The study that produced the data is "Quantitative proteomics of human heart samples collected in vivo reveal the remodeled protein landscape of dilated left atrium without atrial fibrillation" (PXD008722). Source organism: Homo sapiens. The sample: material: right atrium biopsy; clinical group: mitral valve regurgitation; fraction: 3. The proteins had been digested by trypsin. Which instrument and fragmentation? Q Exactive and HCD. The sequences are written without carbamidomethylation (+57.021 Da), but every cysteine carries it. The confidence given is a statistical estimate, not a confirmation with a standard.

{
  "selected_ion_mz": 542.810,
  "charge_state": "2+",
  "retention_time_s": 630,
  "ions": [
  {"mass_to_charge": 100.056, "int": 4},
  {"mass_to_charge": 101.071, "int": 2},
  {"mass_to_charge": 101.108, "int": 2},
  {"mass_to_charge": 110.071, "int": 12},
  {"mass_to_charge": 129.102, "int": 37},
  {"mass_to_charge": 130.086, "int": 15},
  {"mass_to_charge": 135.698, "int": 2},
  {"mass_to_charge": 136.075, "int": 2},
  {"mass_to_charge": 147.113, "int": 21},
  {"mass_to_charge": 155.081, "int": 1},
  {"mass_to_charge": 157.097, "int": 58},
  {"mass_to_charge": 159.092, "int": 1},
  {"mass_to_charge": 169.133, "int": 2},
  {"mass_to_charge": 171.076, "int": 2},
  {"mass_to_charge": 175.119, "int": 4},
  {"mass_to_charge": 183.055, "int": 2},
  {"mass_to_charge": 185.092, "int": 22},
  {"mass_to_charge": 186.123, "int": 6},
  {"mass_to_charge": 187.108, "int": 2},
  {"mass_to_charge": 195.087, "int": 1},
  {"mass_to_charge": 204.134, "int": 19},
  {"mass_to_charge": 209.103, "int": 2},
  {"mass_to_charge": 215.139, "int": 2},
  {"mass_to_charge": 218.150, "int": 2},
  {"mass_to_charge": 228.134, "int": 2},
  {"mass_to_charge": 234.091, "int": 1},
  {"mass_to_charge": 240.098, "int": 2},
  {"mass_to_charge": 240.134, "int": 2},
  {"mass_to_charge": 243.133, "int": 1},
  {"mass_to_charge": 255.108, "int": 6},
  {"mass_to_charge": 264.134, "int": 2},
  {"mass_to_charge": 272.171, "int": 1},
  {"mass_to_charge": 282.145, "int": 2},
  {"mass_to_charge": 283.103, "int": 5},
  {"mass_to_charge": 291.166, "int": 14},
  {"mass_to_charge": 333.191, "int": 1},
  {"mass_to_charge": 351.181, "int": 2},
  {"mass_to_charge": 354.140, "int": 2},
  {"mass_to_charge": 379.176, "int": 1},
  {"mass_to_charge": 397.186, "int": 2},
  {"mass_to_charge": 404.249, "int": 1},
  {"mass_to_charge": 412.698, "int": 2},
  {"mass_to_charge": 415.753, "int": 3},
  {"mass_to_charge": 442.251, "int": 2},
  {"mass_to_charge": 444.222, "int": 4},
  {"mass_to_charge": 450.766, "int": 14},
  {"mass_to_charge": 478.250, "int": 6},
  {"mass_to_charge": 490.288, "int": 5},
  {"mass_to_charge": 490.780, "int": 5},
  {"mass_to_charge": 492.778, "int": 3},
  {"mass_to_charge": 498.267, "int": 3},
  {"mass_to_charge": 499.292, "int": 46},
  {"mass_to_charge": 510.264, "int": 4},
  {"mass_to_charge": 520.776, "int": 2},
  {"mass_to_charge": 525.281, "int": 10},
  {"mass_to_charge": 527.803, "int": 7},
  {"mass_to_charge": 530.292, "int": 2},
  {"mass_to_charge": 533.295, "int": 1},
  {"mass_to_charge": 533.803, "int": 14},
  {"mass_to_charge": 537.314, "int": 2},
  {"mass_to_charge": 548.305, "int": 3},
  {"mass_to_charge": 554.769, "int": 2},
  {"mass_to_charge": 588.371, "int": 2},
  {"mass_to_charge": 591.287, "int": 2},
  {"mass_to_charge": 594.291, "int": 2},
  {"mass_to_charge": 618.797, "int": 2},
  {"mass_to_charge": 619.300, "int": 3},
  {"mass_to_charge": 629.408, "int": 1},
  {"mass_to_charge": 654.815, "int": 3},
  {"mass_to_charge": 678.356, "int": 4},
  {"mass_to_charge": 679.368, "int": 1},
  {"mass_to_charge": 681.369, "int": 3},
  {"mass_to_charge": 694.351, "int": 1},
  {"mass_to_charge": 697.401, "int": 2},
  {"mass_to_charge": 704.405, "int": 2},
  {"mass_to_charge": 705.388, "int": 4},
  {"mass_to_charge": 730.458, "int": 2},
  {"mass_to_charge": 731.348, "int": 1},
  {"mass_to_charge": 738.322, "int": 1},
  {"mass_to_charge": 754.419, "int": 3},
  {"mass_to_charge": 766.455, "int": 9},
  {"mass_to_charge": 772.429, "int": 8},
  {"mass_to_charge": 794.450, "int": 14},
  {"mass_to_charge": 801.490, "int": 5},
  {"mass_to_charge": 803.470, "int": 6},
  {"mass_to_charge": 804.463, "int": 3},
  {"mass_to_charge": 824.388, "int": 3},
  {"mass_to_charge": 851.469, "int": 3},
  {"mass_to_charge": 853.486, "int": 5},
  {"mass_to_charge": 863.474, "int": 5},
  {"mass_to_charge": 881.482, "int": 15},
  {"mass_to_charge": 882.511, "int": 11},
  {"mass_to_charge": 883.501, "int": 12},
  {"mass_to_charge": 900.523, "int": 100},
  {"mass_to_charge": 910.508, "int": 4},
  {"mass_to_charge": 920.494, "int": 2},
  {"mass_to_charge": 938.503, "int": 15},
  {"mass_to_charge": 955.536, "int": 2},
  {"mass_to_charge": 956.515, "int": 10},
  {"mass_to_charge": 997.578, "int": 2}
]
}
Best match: SPPVRGSLSGK
Posterior probability: 0.99
Next best: none
Formula: C46H81N15O15
Share of listed intensity explained: 73%
Cleavages seen: 9 of 10
Source protein: Versican core protein (VCAN, P13611)
Organism: Homo sapiens
Measured neutral mass: 1083.605 Da
Residues the ladder does not order: G6-S7
Matched peaks: 900.523 y9 | 157.097 a2 | 499.292 y10(2+) | 129.102 y1-H2O | 185.092 b2 | 147.113 y1 | 204.134 y2 | 130.086 y1-NH3 | 938.503 b10 | 881.482 b9 | 291.166 y3 | 450.766 y9(2+) | 794.450 b8 | 533.803 prec-H2O(2+) | 883.501 y9-NH3 | 882.511 y9-H2O | 766.455 a8 | 186.123 y2-H2O | 803.470 y8 | 490.288 y10-H2O(2+) | 853.486 a9 | 490.780 y10-NH3(2+) | 863.474 b9-H2O | 910.508 a10 | 681.369 b7 | 548.305 y6 | 537.314 b5 | 704.405 y7 | 264.134 b3-H2O | 442.251 y9-NH3(2+) | 920.494 b10-H2O | 187.108 y2-NH3 | 282.145 b3 | 997.578 y10 | 530.292 y6-H2O | 101.108 imm K | 404.249 y4